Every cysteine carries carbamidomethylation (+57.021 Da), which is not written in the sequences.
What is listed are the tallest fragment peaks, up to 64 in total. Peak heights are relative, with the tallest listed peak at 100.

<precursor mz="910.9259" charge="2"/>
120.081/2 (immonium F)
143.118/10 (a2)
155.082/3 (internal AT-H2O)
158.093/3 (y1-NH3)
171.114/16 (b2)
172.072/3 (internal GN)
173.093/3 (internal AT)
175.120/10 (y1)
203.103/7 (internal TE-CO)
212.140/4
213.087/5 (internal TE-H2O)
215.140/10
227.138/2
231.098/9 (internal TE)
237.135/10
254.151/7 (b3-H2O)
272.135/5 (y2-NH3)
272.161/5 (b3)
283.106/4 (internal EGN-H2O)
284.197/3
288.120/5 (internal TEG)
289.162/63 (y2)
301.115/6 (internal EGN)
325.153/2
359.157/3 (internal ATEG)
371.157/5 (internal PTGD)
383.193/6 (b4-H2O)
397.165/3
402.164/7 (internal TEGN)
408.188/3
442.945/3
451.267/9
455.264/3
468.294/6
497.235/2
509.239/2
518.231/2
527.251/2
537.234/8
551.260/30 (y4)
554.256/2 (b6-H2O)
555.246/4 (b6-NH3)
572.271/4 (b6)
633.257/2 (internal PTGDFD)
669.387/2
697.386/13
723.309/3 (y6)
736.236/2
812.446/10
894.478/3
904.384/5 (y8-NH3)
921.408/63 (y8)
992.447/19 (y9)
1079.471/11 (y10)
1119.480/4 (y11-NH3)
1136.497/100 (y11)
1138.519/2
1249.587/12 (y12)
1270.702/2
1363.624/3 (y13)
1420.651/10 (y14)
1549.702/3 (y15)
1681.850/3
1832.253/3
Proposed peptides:
1) VATEGNIGSAPTGDFDNR (99%)
Modifications: none; Measured neutral mass: 1819.837 Da; Order not fixed by the main ion series: V1-A2, P11-T12, G13-D14, F15-D16

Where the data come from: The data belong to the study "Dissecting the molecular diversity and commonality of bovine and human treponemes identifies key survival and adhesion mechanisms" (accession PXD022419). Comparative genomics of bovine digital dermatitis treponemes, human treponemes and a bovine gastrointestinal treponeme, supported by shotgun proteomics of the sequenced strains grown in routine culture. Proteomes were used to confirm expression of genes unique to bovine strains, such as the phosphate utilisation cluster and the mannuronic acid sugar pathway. The sample: material: cell pellet. The peptides result from digestion with trypsin. Instrument | Q Exactive.